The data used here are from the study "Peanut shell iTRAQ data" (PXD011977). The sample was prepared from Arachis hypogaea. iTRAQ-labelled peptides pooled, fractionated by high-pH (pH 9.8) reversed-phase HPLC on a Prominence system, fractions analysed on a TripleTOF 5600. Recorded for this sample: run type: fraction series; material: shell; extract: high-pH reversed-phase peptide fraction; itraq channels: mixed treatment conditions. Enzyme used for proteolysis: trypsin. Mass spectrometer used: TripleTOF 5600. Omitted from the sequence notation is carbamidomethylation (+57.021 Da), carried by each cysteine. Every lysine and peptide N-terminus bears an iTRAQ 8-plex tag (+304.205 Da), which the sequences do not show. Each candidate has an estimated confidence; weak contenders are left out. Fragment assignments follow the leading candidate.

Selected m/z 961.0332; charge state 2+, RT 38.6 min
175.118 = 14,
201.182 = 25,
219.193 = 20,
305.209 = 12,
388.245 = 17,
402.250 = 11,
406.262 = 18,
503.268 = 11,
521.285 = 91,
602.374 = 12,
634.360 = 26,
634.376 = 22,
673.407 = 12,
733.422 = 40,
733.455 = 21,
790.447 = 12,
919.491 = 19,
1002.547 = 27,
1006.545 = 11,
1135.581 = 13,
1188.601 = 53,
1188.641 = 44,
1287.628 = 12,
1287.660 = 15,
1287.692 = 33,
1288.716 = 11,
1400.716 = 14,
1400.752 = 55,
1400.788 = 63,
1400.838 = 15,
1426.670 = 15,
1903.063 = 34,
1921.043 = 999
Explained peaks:
175.12	y1 +R
402.25	y3 +VQ
673.41	y6 +ASL
1002.55	y9 +SEI
1188.64	y11 +GE
1287.69	y12 +V
1400.79	y13 +L
406.26	b1 +T
521.29	b2 +D
634.38	b3 +L
790.45	b5 +VG
919.49	b6 +E
1006.55	b7 +S
1135.58	b8 +E
503.27	b2-18
Best match: TDLVGESEIASLVQR
Assignment confidence: 0.99
PTMs: only the fixed ones
Elemental formula: C75[13C]7H141N22[15N]O29
Calculated mass: 1920.0471 Da
Precursor error: +2.5 ppm
Share of listed intensity explained: 22%
Bond coverage: 11 of 14
Order not shown by the fragments: A10-L12, V13-Q14